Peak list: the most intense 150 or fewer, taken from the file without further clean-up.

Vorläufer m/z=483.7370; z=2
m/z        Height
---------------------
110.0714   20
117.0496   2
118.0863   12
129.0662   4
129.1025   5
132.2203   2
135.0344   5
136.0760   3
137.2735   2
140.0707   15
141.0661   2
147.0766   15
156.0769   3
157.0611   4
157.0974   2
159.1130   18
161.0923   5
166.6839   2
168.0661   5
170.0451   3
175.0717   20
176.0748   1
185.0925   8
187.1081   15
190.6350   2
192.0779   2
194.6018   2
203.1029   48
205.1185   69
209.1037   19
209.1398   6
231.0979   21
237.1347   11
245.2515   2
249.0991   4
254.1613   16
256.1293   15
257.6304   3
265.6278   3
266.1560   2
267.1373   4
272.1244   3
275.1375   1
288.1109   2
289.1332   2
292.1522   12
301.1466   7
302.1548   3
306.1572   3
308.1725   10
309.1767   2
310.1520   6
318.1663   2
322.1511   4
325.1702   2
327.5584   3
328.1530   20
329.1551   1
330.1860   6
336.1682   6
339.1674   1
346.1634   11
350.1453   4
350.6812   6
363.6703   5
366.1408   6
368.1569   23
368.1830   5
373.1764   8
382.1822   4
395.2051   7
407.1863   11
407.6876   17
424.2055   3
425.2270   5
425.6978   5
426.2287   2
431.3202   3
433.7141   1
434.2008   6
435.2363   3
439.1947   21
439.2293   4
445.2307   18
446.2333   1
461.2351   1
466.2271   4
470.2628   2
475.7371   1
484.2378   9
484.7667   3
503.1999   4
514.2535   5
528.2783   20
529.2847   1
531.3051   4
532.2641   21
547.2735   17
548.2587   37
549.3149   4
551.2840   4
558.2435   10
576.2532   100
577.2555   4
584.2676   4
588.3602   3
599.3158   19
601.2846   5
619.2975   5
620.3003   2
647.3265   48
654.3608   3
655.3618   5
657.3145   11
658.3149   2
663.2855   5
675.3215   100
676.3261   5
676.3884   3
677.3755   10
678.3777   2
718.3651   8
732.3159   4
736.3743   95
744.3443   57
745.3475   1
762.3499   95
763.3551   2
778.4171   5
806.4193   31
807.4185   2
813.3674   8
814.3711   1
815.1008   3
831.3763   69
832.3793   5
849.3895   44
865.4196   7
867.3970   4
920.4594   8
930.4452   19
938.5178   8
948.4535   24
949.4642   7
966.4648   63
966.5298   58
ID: TEHAHVSSV 0.99
Elemental formula: C40H63N13O15; Mass error: +2.9 ppm; Share of listed intensity explained: 66%; Cleavages seen: 8 of 8; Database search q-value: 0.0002; From protein: Glutathione hydrolase 6 (GGT6, Q6P531); Measured neutral mass: 965.459 Da; Residues the ladder does not order: none
Fragment ions:
110.0714,immonium H
118.0863,y1
147.0766,int. SS-CO
157.0611,int. SS-H2O
175.0717,int. SS
176.0748,int. SS M+1
187.1081,y2-H2O
203.1029,a2
205.1185,y2
209.1037,int. HA
209.1398,int. HV-CO
231.0979,b2
237.1347,int. HV
292.1522,y3
308.1725,int. AHV
309.1767,int. AHV M+1
346.1634,int. HAH
350.1453,b3-H2O
368.1569,b3
395.2051,int. AHVS
424.2055,y8-H2O++
439.1947,b4
445.2307,int. HAHV
446.2333,int. HAHV M+1
528.2783,y5
529.2847,y5 M+1
548.2587,a5
558.2435,b5-H2O
576.2532,b5
577.2555,b5 M+1
599.3158,y6
647.3265,a6
657.3145,b6-H2O
658.3149,b6-H2O M+1
675.3215,b6
676.3261,b6 M+1
718.3651,y7-H2O
736.3743,y7
744.3443,b7-H2O
745.3475,b7-H2O M+1
762.3499,b7
763.3551,b7 M+1
831.3763,b8-H2O
832.3793,b8-H2O M+1
849.3895,b8
865.4196,y8
966.4648,precursor

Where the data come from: Sample: Homo sapiens. Sample conditions: material: primary tumor tissue (large intestine); clinical group: mucinous adenocarcinoma; extract: HLA class I peptides (W6/32 immunoprecipitation). Digestion: none; peptides measured without protease treatment. Measured on Orbitrap Ascend.